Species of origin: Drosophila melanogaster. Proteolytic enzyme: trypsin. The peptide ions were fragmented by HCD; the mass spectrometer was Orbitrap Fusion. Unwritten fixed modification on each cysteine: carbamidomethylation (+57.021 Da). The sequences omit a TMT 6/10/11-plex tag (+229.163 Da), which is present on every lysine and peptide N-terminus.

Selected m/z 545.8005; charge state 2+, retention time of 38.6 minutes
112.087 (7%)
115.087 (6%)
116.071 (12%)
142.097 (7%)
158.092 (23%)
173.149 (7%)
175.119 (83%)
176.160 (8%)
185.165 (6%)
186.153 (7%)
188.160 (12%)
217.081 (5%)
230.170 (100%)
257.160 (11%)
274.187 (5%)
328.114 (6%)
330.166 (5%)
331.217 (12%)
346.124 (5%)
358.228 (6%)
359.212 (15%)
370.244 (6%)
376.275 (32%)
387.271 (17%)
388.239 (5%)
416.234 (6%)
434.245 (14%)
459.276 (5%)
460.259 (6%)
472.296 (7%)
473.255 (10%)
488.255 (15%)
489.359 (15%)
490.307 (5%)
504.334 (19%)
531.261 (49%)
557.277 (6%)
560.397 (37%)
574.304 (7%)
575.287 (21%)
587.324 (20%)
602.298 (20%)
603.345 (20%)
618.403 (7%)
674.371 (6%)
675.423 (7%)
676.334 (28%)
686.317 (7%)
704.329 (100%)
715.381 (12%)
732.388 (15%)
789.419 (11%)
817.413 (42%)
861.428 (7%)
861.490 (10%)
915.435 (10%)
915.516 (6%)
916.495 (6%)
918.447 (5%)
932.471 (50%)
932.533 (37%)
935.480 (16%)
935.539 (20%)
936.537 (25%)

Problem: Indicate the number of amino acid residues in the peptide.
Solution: Number of residues: 7.

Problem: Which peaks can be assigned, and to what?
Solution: 175.119: y(1), 274.187: y(2), 387.271: y(3), 603.345: y(5), 732.388: y(6), 359.212: b(1), 488.255: b(2), 575.287: b(3), 704.329: b(4), 817.413: b(5), 158.092: y(1)-NH3, 257.160: y(2)-NH3, 370.244: y(3)-NH3, 557.277: b(3)-H2O, 686.317: b(4)-H2O, 331.217: a(1), 460.259: a(2), 676.334: a(4), 789.419: a(5), 328.114: int(ESE-H2O), 330.166: int(SEL), 346.124: int(ESE), 112.087: R-NH3 immonium, 230.170: whole tag

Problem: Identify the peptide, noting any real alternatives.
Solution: EESELVR, 99%

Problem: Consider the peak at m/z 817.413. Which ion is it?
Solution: The identity of the m/z 817.413 peak is b(5): the first 5 residues (EESEL), charge 1+.

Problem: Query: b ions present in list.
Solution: b1, b2, b3, b4 and b5.

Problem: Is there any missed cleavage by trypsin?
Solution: None were missed.